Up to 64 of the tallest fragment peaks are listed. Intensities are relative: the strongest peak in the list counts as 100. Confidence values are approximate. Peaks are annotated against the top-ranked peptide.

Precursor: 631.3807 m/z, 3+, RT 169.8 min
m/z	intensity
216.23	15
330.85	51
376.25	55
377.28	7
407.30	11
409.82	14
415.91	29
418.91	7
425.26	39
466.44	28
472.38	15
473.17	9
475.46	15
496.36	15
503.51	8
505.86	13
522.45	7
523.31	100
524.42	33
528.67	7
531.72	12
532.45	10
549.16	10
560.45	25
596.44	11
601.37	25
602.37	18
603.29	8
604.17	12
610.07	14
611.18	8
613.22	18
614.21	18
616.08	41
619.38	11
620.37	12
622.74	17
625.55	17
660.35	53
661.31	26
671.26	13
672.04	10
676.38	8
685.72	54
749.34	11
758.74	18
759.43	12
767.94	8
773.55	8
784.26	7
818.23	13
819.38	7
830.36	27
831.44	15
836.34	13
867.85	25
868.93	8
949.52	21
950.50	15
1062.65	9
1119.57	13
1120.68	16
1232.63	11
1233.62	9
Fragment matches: 330.85 (y3^2), 376.25 (y1), 377.28 (y1+i), 415.91 (y5^2), 418.91 (b5^2), 466.44 (b6-H2O^2), 472.38 (y6^2), 475.46 (b6^2), 523.31 (y2), 524.42 (y2+i), 528.67 (y7^2), 531.72 (b7^2), 560.45 (b8^2), 625.55 (parent-H2O^3), 660.35 (y3), 661.31 (y3+i), 676.38 (b10-H2O^2), 685.72 (b10^2), 749.34 (b4), 773.55 (y4), 830.36 (y5), 831.44 (y5+i), 836.34 (b5), 949.52 (b6), 950.50 (b6+i), 1062.65 (b7), 1119.57 (b8), 1232.63 (b9), 1233.62 (b9+i)
Peptide candidates:
1. (+229.16)-C(+57.02)LVFSLIGLHFK(+229.16) (confident, 99%)
Molecular formula: C85[13C]8H148N18[15N]2O19S
Calculated monoisotopic mass: 1891.1159 Da
Cleavages seen: 8 of 11
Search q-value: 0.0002
Observed mass: 1891.120 Da

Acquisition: The sample comes from Homo sapiens. The sample was digested using trypsin. The fragmentation method was CID, and the measurements were made on Orbitrap Fusion. Fragment m/z values are accurate only to about 0.5.